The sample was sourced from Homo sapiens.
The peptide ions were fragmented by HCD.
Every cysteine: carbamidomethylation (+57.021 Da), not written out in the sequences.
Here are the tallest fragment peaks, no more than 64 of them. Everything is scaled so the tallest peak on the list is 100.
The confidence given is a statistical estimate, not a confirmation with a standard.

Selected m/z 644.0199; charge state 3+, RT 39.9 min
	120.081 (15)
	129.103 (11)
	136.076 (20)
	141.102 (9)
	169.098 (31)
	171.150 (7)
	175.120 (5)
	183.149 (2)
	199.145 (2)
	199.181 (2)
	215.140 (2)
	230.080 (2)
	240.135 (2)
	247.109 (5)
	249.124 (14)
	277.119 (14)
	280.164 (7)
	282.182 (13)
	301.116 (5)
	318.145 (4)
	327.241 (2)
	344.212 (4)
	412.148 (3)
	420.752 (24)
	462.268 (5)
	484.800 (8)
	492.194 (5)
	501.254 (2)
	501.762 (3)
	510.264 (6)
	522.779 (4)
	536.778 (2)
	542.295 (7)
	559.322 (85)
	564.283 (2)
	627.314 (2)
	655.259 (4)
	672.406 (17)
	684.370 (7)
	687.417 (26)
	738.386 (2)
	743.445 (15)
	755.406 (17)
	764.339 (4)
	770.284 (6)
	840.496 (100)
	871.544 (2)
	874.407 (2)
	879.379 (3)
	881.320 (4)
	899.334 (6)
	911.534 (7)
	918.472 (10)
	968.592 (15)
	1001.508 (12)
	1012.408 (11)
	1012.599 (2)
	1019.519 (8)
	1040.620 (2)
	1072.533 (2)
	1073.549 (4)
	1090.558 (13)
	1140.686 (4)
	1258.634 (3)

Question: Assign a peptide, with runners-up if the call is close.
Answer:
- KVVQNDAYTAPALPSSIR (confident)

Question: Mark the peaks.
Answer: {"175.120": "y1+", "462.268": "y4+", "559.322": "y5+", "280.164": "y5++", "672.406": "y6+", "743.445": "y7+", "840.496": "y8+", "420.752": "y8++", "911.534": "y9+", "738.386": "y14++", "327.241": "b3+", "684.370": "b6+", "755.406": "b7+", "918.472": "b8+", "1019.519": "b9+", "510.264": "b9++", "1090.558": "b10+", "542.295": "y5-NH3+", "1001.508": "b9-H2O+", "501.254": "b9-H2O++", "536.778": "b10-H2O++", "141.102": "int. AP-CO", "169.098": "int. AP", "171.150": "int. VV-CO", "199.145": "int. VV", "230.080": "int. ND", "240.135": "int. APA", "282.182": "int. PAL", "301.116": "int. NDA", "136.076": "immonium Y"}

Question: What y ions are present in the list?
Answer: y1, y4, y5, y6, y7, y8, y9 and y14.

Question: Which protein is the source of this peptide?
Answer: Polymerase delta-interacting protein 3 (POLDIP3, Q9BY77), residues 229 to 246.